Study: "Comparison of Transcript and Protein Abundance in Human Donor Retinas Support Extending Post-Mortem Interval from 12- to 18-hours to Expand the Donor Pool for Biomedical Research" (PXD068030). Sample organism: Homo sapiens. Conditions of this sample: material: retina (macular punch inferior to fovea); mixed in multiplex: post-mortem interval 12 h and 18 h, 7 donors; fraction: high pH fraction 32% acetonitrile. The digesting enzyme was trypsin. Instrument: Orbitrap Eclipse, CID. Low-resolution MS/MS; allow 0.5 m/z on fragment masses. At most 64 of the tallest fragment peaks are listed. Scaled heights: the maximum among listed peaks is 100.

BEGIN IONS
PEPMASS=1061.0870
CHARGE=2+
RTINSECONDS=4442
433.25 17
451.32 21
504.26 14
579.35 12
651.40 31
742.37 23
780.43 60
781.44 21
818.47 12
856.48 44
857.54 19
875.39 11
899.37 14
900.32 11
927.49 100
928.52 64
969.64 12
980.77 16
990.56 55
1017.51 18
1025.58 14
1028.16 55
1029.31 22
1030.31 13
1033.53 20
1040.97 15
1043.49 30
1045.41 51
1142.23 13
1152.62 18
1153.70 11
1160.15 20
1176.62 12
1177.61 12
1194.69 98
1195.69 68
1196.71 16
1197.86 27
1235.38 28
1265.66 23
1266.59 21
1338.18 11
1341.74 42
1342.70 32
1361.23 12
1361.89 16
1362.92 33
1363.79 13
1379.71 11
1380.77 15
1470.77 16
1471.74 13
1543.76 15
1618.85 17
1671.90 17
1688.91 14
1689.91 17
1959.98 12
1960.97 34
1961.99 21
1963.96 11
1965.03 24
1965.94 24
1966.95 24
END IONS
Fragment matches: {"927.49": "b5", "1194.69": "y7", "1195.69": "y7 iso1", "928.52": "b5 iso1", "780.43": "b4", "856.48": "y4", "1341.74": "y8", "1342.70": "y8 iso1", "651.40": "b3", "1265.66": "b8", "742.37": "y3", "1266.59": "b8 iso1", "781.44": "b4 iso1", "451.32": "y1", "857.54": "y4 iso1", "1152.62": "b7", "1689.91": "y11 iso1", "1671.90": "y11-17", "433.25": "b1", "1470.77": "y9", "1688.91": "y11", "504.26": "b2", "1471.74": "y9 iso1", "1176.62": "y7-18", "579.35": "y2", "969.64": "y5", "1379.71": "b9", "1153.70": "b7 iso1"}
Likeliest peptide: (tmtpro)-QAFEFPQINYQK(tmtpro) (prob. 0.99)
PTMs: a TMTpro tag on the N-terminus and a TMTpro tag on K12 | Formula: C87[13C]14H151N19[15N]4O26 | Precursor error: +2.0 ppm | Cleavages seen: 10 of 11 | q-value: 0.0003